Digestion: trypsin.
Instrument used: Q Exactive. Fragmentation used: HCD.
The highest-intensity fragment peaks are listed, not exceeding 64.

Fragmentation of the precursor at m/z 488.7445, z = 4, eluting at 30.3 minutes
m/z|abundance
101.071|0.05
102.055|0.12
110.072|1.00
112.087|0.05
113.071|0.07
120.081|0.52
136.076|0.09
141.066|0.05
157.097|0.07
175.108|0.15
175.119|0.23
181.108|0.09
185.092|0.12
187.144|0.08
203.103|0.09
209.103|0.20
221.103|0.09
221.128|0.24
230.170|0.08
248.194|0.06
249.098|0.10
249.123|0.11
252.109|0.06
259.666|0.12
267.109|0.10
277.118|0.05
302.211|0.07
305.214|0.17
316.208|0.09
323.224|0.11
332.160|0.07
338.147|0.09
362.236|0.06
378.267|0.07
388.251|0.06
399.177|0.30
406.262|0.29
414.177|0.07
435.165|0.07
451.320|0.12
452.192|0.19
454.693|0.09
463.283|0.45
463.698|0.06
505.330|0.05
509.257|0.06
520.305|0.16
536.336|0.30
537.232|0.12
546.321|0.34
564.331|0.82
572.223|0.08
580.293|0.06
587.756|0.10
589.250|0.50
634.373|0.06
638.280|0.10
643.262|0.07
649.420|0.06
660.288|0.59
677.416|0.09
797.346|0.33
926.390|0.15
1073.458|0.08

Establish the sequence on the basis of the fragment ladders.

A neutral mass of 1950.949 Da follows from the precursor at m/z 488.7445 with charge 4+.

The y ladder begins at 19.018 (water plus a proton) and is read from the C-terminus:
y1 175.119: +156.101 = R
y2 338.147: +163.028 = M(+31.99)
y3 452.192: +114.045 = N
y4 589.250: +137.058 = H
y5 660.288: +71.038 = A
y6 797.346: +137.058 = H
y7 926.390: +129.044 = E
y8 1073.458: +147.068 = F
From the last y ion to the whole peptide (MH+): 878.50 = a gap, not read here

b ladder from the N-terminus, baseline proton = 1.007:
b1 406.262: +405.255 = T with the terminal +304.21
b2 463.283: +57.021 = G
b3 564.331: +101.048 = T
b4 677.416: +113.085 = L/I

Joining the ladders at b 677.416 and y 1073.458: 202.09 = possibly A + M, or T + T (order not shown)

Result: (tmtpro)-TGTL[202.09 Da]FEHAHNM(diox)R, incomplete where a mass is shown. Mass does not tell L from I, so L stands for either.

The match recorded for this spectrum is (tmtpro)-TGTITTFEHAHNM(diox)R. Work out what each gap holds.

TT weighs 202.095, for the gap of 202.09.
Whole peptide: calculated 1950.954 Da, measured 1950.949.

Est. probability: 90%
Assignments:
ion	m/z
imm E	102.055
imm H	110.072
imm R-NH3	112.087
imm F	120.081
internal TT-CO	175.108
y1	175.119
internal HA-CO	181.108
internal TT-H2O	185.092
internal TT	203.103
internal HA	209.103
internal TF-CO	221.128
internal EH-H2O	249.098
internal TF	249.123
internal HN	252.109
internal EH	267.109
internal FE	277.118
tag ion	305.214
y2	338.147
a1	378.267
y6++	399.177
b1	406.262
internal FEH	414.177
y3-NH3	435.165
y3	452.192
y7-H2O++	454.693
b2	463.283
y7++	463.698
a3	536.336
y8++	537.232
b3-H2O	546.321
b3	564.331
y4-NH3	572.223
y9++	587.756
y4	589.250
y10++	638.280
y5-NH3	643.262
a4	649.420
y5	660.288
b4	677.416
y6	797.346
y7	926.390
y8	1073.458